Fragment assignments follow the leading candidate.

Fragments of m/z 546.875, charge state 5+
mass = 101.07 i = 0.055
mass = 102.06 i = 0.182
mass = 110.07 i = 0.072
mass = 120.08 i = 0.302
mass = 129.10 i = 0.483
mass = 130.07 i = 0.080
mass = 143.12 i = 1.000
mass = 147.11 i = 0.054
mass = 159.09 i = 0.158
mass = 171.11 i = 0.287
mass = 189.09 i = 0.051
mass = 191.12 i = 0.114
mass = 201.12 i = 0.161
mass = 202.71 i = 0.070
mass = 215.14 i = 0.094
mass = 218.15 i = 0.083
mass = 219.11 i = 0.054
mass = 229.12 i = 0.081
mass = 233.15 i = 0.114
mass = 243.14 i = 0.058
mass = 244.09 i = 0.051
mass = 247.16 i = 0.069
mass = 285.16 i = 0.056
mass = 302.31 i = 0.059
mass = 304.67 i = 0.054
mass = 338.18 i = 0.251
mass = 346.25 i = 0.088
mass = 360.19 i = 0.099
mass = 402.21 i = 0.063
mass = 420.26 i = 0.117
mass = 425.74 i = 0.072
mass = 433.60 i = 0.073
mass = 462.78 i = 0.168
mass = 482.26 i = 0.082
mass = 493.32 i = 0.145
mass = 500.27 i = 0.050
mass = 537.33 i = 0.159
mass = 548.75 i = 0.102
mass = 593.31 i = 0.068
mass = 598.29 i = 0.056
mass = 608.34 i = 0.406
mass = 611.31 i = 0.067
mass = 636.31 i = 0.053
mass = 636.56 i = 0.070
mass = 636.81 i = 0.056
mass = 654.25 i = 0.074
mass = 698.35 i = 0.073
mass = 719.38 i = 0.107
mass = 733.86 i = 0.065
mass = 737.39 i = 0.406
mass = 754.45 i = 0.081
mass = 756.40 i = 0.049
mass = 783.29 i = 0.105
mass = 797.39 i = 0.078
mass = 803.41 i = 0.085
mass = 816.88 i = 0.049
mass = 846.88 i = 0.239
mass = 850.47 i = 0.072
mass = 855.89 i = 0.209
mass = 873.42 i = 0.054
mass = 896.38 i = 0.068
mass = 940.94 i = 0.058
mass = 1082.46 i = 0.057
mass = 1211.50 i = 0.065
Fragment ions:
101.07 → immonium Q
102.06 → immonium E
110.07 → immonium H
120.08 → immonium F
129.10 → y1-H2O
143.12 → a2
147.11 → y1
159.09 → immonium W
171.11 → b2
201.12 → y2-NH3
215.14 → internal-IE-CO
218.15 → y2
229.12 → internal-VE
243.14 → internal-IE
244.09 → internal-QD
247.16 → y4++
304.67 → y5++
346.25 → y3
360.19 → y6-H2O++
425.74 → y7++
493.32 → y4
500.27 → internal-EEKI
608.34 → y5
719.38 → y6-H2O
737.39 → y6
816.88 → y14++
850.47 → y7
873.42 → y15++
940.94 → b16++
Rank 1: AVEEKIEWLESHQDADIEDFKAK
Certainty: 90%
Modified residues: none
Chemical formula: C121H184N30O42
Monoisotopic mass: 2729.3184 Da
Share of listed intensity explained: 60%
Backbone bonds with an ion: 10 of 22

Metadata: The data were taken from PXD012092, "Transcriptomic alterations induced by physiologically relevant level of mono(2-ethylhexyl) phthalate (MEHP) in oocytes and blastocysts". Sample species: Bos taurus. Experimental condition: material: in vitro matured oocytes (pool of 200). The proteins had been digested by trypsin. The mass spectrometer was Q Exactive.